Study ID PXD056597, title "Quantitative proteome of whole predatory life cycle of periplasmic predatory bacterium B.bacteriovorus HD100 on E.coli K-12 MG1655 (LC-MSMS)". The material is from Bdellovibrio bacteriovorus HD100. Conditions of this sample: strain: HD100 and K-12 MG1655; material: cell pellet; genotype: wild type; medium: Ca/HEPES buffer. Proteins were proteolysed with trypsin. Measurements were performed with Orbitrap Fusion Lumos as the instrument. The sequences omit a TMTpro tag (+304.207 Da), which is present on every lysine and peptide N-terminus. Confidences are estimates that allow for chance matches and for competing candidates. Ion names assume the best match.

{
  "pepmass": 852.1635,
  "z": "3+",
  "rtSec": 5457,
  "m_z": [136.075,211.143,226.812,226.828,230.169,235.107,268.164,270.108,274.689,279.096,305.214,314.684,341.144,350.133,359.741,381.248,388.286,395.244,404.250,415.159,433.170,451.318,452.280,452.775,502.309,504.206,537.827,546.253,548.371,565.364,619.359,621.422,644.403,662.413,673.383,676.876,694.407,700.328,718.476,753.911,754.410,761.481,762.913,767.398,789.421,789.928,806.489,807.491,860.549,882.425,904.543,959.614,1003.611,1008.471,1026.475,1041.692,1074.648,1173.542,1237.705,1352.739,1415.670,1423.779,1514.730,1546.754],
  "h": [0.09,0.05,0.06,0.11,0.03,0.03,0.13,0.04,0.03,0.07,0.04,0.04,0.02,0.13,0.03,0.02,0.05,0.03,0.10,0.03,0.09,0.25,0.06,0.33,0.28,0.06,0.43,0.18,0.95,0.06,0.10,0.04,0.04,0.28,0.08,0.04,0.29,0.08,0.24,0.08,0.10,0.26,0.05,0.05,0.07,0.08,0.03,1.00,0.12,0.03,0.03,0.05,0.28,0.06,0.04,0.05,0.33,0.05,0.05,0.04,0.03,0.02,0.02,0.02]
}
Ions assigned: {"y1": 451.318, "y2": 548.371, "y2^2+": 274.689, "y3": 662.413, "y4": 761.481, "y4^2+": 381.248, "y5": 860.549, "y6": 959.614, "b1": 452.280, "b2": 565.364, "b3": 694.407, "b4": 807.491, "b5": 904.543, "b6": 1003.611, "b7": 1074.648, "b8": 1237.705, "b9": 1352.739, "b10": 1423.779, "y3-H2O": 644.403, "internal-LP": 211.143, "internal-AY": 235.107, "internal-PVA": 268.164, "internal-YD": 279.096, "internal-AYD": 350.133, "internal-PVAYD": 546.253, "immonium Y": 136.075, "tag ion": 305.214}
Likeliest peptide: FLELPVAYDATAVVVNPK [confident]
Mods: only the fixed ones
Calculated mass: 2553.4704 Da
Precursor mass error: -0.7 ppm
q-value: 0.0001
Protein: Phosphate-binding protein (pstS, Q6MMH3)
Residues whose order the peaks leave open: T11-A12